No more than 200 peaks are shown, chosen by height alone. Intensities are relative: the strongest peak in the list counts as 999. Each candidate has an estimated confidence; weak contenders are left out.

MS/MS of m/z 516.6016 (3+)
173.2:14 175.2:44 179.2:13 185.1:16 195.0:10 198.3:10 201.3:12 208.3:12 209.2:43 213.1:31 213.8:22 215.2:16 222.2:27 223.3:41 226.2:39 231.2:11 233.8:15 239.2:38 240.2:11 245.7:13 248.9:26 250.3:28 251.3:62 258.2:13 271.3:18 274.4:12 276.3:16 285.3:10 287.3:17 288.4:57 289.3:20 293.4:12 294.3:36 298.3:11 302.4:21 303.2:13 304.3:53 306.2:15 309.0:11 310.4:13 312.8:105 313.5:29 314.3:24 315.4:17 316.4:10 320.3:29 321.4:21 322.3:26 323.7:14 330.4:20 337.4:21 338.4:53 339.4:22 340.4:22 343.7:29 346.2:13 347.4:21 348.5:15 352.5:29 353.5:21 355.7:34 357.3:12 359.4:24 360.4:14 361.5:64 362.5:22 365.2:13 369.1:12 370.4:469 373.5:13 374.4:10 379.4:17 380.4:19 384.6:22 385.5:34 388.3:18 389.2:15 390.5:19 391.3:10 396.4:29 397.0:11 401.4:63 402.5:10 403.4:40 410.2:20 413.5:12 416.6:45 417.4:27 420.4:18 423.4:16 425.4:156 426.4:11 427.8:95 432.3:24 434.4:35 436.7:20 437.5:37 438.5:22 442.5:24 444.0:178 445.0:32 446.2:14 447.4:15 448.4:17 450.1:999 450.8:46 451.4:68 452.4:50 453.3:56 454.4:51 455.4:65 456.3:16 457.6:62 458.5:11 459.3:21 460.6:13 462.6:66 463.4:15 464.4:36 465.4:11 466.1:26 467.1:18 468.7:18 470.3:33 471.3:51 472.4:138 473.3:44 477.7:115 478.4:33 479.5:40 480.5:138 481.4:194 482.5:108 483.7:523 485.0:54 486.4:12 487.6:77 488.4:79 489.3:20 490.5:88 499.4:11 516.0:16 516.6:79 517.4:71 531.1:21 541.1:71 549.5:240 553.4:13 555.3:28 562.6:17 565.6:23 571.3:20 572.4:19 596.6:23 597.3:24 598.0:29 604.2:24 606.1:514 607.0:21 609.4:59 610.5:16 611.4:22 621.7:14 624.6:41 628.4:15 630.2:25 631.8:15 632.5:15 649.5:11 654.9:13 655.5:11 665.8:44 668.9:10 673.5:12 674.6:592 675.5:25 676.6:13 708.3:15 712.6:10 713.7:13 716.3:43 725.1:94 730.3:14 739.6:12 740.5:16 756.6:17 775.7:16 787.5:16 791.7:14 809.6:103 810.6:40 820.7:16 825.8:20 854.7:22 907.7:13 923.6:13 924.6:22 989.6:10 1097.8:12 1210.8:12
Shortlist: {"VTHLNEDDKAHLR": 0.99}
Modifications: none; Chemical formula: C65H106N22O22; Monoisotopic mass: 1546.7852 Da; Matched intensity: 45%; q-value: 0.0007; Neutral mass: 1546.783 Da
Labelled peaks: y1 175.2, y2 288.4, y5(2+) 312.8, b3 338.4, y6(2+) 370.4, y3 425.4, y3+i 426.4, y7(2+) 427.8, y11(3+) 450.1, b4 451.4, y12(3+) or y8-H2O(2+) 483.7, y9(2+) 549.5, b5 565.6, y10(2+) 606.1, y5 624.6, y11(2+) 674.6, y12(2+) 725.1, b7 809.6, b7+i 810.6, y7 854.7, b8 924.6

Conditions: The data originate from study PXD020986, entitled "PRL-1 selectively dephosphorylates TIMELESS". This one is from Drosophila melanogaster. Experimental condition: strain: S2; material: cells, immunoprecipitated gel band. Proteins were cut into peptides with trypsin. Spectra were acquired by CID fragmentation; the instrument was LTQ Orbitrap Elite. Fragment tolerance: 0.5 m/z.